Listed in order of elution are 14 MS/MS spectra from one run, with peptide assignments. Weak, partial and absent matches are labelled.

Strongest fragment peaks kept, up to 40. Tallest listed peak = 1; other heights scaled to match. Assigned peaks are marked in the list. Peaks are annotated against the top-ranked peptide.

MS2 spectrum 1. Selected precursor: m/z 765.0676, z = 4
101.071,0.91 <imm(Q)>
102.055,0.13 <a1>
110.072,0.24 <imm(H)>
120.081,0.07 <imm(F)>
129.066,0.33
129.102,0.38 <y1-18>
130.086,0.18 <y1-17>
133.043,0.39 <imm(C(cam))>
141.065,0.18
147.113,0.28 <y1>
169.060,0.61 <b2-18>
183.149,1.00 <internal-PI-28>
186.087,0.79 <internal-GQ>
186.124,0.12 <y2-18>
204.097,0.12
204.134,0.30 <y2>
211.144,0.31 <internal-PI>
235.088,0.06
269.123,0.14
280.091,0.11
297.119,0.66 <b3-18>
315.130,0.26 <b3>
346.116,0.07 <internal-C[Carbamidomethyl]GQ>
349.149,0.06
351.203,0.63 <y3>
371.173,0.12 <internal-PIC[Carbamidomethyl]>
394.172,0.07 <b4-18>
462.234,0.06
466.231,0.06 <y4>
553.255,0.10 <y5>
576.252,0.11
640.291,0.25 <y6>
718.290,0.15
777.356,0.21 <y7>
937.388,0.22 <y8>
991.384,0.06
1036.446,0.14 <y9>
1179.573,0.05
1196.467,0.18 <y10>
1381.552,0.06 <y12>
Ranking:
1. EGQPIC[Carbamidomethyl]SQRGEC[Carbamidomethyl]LC[Carbamidomethyl]GQC[Carbamidomethyl]VC[Carbamidomethyl]HSSDFGK at M+1 - 85%
Intensity explained: 86% | Bonds covered: 12 of 25 | Order taken from the database: E1-Q3, P4-C14, G15-Q16

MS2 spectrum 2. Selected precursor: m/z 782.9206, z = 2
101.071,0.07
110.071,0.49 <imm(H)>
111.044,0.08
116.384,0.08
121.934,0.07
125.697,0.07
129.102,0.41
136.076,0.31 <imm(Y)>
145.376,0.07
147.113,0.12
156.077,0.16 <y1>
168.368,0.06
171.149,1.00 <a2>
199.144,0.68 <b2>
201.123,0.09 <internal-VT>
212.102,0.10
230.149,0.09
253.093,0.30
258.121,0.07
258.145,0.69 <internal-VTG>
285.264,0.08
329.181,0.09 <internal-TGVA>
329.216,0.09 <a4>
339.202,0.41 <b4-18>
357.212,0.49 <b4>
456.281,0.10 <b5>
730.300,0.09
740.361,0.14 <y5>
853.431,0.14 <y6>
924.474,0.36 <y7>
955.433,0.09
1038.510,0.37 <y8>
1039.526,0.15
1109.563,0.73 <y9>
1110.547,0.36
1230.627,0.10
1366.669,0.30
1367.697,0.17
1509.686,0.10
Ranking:
1. VVTGVANALAH[Carbamidomethyl]RYH - 70%

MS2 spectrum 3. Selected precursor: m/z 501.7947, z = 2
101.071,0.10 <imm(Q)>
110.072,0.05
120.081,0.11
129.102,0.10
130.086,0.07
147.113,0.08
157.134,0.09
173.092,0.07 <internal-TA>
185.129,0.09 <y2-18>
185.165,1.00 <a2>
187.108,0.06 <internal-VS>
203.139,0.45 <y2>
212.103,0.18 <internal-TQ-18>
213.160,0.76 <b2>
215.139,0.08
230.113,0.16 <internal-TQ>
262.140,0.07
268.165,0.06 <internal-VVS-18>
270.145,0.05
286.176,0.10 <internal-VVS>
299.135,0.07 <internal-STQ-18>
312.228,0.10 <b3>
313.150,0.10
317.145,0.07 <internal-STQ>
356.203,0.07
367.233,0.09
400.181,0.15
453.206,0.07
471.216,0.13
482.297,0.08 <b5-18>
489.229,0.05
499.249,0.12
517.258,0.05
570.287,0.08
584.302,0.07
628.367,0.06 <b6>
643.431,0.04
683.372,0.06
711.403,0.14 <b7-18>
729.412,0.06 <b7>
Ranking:
1. LVVSTQTALA - 80%

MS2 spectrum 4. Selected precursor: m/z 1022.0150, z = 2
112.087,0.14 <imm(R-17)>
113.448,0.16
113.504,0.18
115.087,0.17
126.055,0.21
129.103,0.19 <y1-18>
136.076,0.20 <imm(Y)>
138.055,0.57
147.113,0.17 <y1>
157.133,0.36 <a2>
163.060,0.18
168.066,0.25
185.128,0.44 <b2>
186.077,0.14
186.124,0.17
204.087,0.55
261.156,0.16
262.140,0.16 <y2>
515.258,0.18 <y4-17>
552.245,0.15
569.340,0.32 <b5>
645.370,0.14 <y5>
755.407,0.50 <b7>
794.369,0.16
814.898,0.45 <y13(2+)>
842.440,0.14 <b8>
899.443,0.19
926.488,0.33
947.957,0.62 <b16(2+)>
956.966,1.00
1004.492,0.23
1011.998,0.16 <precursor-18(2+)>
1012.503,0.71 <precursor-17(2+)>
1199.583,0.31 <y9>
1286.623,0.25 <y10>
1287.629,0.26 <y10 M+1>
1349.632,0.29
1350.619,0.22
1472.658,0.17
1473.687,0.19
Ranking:
1. ALLDRGESPYYMLNRDK at M+2 - 99%
Intensity explained: 50% | Bonds covered: 8 of 16 | Order taken from the database: A1-L2, L3-D4, G6-E7, P9-M12, L13-R15

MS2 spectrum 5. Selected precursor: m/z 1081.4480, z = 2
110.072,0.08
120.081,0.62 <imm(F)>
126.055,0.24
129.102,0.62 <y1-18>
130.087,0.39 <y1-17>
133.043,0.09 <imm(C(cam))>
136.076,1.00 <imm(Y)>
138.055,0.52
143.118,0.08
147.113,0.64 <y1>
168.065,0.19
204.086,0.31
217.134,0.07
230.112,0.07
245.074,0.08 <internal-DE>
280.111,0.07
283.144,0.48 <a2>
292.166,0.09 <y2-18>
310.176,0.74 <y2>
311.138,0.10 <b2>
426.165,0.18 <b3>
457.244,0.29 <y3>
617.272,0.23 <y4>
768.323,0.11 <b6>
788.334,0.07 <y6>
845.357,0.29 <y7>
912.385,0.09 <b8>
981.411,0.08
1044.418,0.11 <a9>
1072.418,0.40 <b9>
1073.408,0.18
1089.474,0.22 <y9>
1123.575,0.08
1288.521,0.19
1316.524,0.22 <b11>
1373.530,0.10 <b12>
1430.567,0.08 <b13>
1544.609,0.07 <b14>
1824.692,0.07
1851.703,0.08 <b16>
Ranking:
1. YFDEGRGSC[Carbamidomethyl]PFGGNC[Carbamidomethyl]FYK at M+1 - 99%
Intensity explained: 77% | Bonds covered: 12 of 17 | Order taken from the database: Y1-F2, E4-R6, G7-S8, P10-F11

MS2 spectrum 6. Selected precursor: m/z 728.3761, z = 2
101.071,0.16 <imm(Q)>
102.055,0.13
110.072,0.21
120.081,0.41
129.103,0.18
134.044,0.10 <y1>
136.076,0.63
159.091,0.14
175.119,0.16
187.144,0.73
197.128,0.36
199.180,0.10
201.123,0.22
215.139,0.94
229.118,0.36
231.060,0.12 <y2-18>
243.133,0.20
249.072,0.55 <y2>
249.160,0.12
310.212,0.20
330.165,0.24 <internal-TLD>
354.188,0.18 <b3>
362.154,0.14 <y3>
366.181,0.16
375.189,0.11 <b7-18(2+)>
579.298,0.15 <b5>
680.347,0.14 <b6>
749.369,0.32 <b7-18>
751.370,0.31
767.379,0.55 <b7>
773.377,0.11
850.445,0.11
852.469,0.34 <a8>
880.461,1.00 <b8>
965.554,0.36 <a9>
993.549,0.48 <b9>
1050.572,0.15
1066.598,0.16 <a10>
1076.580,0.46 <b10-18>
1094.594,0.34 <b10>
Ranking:
1. [Carbamyl]-GPRPQTSLLTLDD - 85%
Precursor mass error: +0.8 ppm | Intensity explained: 50% | Bonds covered: 9 of 12 | Order taken from the database: G1-R3, P4-Q5

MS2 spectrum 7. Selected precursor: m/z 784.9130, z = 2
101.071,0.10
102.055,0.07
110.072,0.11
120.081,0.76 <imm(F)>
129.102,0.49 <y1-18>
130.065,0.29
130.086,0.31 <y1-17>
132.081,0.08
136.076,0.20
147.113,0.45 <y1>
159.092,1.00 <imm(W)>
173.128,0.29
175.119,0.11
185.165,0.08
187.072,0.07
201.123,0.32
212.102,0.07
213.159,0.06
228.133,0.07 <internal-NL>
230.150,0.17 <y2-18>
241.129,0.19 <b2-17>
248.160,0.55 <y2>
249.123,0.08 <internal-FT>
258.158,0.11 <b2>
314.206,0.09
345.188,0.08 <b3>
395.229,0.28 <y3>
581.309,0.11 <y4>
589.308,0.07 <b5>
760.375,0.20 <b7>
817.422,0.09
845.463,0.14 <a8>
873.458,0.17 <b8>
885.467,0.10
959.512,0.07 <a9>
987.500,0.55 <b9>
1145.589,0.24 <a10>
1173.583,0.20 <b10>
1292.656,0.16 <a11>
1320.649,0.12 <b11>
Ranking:
1. TRSPFGNLNWFTK at M+1 - 90%
Intensity explained: 76% | Bonds covered: 9 of 12 | Order taken from the database: T1-R2, P4-F5, G6-N7

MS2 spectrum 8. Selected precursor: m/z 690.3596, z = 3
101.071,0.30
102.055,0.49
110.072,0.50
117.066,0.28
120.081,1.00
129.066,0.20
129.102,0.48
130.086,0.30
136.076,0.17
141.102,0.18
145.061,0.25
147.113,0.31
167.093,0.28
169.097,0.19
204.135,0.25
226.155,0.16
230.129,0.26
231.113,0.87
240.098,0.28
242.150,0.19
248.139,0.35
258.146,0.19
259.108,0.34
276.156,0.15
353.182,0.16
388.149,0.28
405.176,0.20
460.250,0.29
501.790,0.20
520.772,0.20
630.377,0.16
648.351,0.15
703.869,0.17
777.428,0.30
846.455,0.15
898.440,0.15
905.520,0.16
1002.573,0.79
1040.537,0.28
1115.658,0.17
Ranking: no reliable match

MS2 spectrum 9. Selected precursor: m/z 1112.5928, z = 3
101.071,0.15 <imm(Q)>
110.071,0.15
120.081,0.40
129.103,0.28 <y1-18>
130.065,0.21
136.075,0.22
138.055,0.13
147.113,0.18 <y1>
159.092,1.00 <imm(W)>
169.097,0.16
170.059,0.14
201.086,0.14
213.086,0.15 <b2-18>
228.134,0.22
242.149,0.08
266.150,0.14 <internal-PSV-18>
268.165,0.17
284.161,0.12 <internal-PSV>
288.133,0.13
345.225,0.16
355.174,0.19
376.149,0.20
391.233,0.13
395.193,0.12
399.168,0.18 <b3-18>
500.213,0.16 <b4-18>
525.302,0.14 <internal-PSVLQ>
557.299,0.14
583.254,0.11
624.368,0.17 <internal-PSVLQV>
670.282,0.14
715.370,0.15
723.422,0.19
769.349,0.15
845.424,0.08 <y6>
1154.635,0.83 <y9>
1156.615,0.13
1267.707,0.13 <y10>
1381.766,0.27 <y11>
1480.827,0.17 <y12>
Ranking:
1. ETWTTSVAEVQPSVLQVVNLPLVE[Carbamidomethyl]RPVC[Carbamidomethyl]K - 35%

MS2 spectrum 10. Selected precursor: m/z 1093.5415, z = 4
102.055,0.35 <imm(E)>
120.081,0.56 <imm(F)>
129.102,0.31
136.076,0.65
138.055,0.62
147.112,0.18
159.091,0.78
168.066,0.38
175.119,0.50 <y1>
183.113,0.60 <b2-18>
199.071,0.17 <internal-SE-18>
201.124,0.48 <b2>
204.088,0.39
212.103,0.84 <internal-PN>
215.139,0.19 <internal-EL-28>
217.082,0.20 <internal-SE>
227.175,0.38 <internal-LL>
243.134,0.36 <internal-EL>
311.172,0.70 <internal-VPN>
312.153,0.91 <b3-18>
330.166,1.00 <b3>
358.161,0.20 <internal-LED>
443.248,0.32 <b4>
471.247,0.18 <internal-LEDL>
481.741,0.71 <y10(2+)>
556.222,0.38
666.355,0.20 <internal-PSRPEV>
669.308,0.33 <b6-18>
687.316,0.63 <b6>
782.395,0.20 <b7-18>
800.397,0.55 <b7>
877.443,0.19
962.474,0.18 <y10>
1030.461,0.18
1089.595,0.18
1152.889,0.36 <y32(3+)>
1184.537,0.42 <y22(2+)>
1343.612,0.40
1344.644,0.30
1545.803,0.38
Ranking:
1. LSELEDLLPSRPEVPNVIGETEEVELQEFDSTRGSGGGQR at M+2 - 50%

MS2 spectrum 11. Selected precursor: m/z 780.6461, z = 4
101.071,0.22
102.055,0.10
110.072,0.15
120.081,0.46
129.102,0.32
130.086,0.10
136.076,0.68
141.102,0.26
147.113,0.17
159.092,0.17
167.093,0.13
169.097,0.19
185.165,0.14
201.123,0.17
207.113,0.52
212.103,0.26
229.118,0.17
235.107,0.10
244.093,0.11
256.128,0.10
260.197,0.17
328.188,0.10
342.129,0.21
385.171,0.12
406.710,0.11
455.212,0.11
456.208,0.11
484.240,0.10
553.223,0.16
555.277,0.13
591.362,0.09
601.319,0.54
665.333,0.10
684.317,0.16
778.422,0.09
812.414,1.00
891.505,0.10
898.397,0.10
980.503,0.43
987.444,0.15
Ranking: not identified

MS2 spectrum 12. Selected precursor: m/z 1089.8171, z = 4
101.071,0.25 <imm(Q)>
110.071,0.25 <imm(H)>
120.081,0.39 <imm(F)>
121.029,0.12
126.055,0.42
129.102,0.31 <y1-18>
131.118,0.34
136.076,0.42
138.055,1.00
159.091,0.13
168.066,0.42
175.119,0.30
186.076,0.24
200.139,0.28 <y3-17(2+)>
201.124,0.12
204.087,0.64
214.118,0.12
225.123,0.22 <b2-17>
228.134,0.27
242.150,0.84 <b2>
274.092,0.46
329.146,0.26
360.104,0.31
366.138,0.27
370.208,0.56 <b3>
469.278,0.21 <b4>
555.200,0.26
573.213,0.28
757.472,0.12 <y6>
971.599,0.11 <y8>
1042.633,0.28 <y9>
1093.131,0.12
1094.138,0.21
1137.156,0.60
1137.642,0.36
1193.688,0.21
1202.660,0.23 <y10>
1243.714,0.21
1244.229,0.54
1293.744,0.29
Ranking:
1. LQQVLQMESHIQSTSDRIQFNDLQSLLC[Carbamidomethyl]ATLQNVLRK at M+1 - 25%
2. LQQVLQMESHIQSTSDRIQFN[Deamidated]DLQSLLC[Carbamidomethyl]ATLQNVLRK - 15%

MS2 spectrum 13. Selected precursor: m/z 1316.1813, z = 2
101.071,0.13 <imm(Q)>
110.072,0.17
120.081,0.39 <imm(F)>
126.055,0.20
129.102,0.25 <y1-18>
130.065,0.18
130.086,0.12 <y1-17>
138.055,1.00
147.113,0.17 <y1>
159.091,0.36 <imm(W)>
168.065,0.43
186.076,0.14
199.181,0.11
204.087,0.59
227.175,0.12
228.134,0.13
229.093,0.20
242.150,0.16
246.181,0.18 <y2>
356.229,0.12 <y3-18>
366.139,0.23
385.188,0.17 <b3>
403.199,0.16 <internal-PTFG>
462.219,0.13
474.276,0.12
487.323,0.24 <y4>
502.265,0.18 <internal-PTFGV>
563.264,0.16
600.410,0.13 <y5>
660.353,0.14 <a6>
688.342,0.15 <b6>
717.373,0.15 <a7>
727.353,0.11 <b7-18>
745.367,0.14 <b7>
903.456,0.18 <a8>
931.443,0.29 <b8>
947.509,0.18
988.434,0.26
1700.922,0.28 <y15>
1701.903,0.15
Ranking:
1. WPTFGVGWPQDGTFNLDIILQVK - 90%
Precursor mass error: -2.0 ppm | Intensity explained: 47% | Bonds covered: 8 of 22 | Cleavage: one end was not made by the enzyme | Order taken from the database: W1-T3, F4-V6, P9-I18, L20-Q21

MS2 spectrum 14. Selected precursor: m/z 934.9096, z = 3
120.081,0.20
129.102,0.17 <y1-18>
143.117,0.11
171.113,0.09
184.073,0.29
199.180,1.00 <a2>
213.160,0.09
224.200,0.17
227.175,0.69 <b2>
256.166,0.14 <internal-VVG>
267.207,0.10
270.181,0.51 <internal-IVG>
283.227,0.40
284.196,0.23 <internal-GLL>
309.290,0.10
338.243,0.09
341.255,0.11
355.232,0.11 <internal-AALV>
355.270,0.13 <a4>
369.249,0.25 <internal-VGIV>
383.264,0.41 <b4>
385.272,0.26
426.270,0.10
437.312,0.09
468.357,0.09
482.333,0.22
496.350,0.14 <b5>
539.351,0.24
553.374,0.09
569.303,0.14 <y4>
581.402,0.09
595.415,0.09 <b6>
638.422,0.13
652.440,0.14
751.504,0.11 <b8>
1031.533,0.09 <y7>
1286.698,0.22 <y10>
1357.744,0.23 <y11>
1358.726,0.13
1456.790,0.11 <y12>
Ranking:
1. LIVGIVVGLLLAALVAGVVYWLYMKK at M+1 - 90%
Intensity explained: 59% | Bonds covered: 10 of 25 | Order taken from the database: V3-G4, V7-G8, L9-L14, G17-V19, Y20-L22, Y23-K26

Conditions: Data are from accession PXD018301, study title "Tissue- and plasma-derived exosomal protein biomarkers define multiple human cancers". The study's record names Homo sapiens and Mus musculus. The study profiles the proteome of exosomes and exomeres from cancer cell lines, tissue explants, plasma and other bodily fluids to find pan-exosome markers and cancer-specific exosomal protein biomarkers. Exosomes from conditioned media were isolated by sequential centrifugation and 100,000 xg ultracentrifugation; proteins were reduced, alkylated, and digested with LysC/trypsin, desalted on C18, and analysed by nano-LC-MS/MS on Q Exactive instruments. For digestion, trypsin was used. The fragmentation method was HCD.